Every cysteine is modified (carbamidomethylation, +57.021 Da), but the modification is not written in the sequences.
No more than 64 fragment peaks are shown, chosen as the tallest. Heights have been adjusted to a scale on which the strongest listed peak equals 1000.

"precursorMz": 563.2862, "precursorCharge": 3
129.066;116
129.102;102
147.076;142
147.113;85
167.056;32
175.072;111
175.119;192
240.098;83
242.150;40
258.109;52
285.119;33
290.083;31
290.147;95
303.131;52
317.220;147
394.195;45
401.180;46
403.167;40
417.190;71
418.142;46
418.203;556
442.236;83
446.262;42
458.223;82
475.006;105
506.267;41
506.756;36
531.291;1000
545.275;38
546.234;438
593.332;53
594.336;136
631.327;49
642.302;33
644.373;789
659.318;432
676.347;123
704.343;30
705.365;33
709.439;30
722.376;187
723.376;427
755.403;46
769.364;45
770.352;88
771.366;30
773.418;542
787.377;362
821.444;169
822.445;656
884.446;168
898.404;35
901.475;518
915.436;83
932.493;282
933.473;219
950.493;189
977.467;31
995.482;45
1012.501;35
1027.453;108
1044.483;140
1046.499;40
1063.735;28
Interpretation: KQCELQQEILQDR - 99%
Elemental formula: C69H118N22O25S
Precursor mass error: +0.5 ppm
Intensity explained: 63%
Backbone bonds with an ion: 10 of 12
Protein match: MICOS complex subunit MIC60 (LOC113494706, A0A7E5VKW5)
Taxon: Trichoplusia ni
Residues the ladder does not order: K1-C3
Ions assigned: y4 (531.291) | y5 (644.373) | y3 (418.203) | y6 (773.418) | y7 (901.475) | b4 (546.234) | b5 (659.318) | b6 (787.377) | y1 (175.119) | y7-17 (884.446) | b8 (1044.483) | b8-17 (1027.453) | y2 (290.147) | b6-17 (770.352) | b7 (915.436) | y7-18^2 (442.236) | int QE-18 (240.098) | b7^2 (458.223) | b3 (417.190) | int QE (258.109) | a5 (631.327) | int QCE (418.142) | y3-17 (401.180) | y6-18 (755.403) | b6^2 (394.195) | b6-18 (769.364) | y8-18^2 (506.267) | int CEL (403.167) | int LQ (242.150) | y8-17^2 (506.756) | y8-17 (1012.501) | b7-17 (898.404) | int CE (290.083) | y12-18^2 (771.366)

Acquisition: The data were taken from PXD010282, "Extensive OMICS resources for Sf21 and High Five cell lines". Species in the dataset: Spodoptera frugiperda and Trichoplusia ni. Sample details: strain: High Five; material: cells; extract: tryptic peptides, high pH reversed-phase prefractionated; method: MaxQuant Andromeda peak list, HCD FTMS. Digestion enzyme: trypsin. The peak lists were processed by MaxQuant, which moves fragments of known charge to their 1+ m/z.